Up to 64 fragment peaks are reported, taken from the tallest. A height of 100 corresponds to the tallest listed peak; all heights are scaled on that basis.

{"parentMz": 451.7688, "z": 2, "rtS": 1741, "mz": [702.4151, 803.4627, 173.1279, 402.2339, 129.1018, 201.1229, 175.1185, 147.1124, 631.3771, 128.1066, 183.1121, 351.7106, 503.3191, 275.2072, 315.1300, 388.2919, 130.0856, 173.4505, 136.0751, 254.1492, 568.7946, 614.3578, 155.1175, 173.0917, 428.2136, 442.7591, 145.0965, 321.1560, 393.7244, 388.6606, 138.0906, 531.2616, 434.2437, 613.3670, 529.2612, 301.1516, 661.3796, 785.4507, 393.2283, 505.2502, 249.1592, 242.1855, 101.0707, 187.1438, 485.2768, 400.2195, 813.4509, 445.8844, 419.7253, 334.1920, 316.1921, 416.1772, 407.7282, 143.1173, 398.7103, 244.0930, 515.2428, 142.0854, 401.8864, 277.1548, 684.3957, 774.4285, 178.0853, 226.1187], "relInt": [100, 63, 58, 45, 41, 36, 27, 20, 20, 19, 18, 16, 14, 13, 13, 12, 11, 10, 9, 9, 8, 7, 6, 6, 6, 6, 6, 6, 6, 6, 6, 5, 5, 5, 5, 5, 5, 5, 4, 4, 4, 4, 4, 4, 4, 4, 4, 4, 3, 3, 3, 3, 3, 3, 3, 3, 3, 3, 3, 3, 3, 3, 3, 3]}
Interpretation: VTAQDLKK
Posterior probability: 99%
Modifications: none
Chemical formula: C39H71N11O13
Calculated monoisotopic mass: 901.5233 Da
Precursor error: -0.3 ppm
Matched intensity: 75%
Bond coverage: 7 of 7
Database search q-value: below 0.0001
Order taken from the database: none
Fragment ions: 101.0707 is imm. Q, 129.1018 is y1-18, 130.0856 is y1-17, 145.0965 is internal-TA-28, 147.1124 is y1, 173.0917 is internal-TA, 173.1279 is a2, 183.1121 is b2-18, 201.1229 is b2, 242.1855 is internal-LK, 244.0930 is internal-QD, 254.1492 is b3-18, 275.2072 is y2, 301.1516 is internal-TAQ, 315.1300 is internal-AQD, 316.1921 is y5(2+), 351.7106 is y6(2+), 388.2919 is y3, 393.2283 is y7-18(2+), 393.7244 is y7-17(2+), 400.2195 is b4, 402.2339 is y7(2+), 416.1772 is internal-TAQD, 428.2136 is internal-AQDL, 442.7591 is p-18(2+), 503.3191 is y4, 515.2428 is b5, 613.3670 is y5-18, 631.3771 is y5, 702.4151 is y6, 785.4507 is y7-18, 803.4627 is y7

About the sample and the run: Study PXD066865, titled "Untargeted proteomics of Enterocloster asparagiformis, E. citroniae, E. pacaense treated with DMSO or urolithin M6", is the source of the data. Experimental condition: material: cell lysate; treatment: vehicle (DMSO); time: 4 h. Protease: trypsin. For these measurements the instrument was Orbitrap Fusion.